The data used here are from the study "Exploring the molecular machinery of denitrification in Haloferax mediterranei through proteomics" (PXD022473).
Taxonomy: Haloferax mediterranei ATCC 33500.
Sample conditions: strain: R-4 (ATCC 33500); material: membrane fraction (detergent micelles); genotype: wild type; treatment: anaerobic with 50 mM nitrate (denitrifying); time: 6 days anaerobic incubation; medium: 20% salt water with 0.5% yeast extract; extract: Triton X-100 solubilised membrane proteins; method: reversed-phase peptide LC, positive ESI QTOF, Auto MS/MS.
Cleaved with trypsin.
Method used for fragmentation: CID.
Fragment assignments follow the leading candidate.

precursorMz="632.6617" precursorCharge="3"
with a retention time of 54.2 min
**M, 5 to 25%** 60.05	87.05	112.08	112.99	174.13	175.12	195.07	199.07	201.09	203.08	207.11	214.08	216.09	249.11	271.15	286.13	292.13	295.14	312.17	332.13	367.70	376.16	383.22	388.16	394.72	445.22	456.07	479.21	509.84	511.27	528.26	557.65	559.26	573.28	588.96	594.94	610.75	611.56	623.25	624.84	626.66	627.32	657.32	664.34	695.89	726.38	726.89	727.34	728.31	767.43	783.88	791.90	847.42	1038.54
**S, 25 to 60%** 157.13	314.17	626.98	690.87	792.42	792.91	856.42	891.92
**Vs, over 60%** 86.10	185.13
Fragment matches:
86.10	Imm-L/I
112.08	Imm-R-17
157.13	a2
175.12	y1
185.13	b2
201.09	internal AE
203.08	internal MA
216.09	internal TN
295.14	y2-17
314.17	b3
383.22	y3
445.22	b4
511.27	y4
626.66	parent-18^3
626.98	parent-17^3
690.87	y12^2
726.38	y13^2
727.34	b7-18
728.31	b7-17
791.90	y14^2
847.42	y15-18^2
856.42	y15^2
1038.54	y9
ID: LAEMATQITNAQLQAHR
Reliability: good, 90%
PTMs: none
Chemical formula: C79H134N26O26S
Monoisotopic mass: 1894.9683 Da
Mass error: -2.7 ppm
Intensity explained: 52%
Cleavages seen: 8 of 16
Protein: glutaryl-CoA dehydrogenase (ETF) (acd_1, I3R142)
Neutral mass: 1894.963 Da
Residues whose order the peaks leave open: L1-A2, T6-I8, T9-L13, A15-H16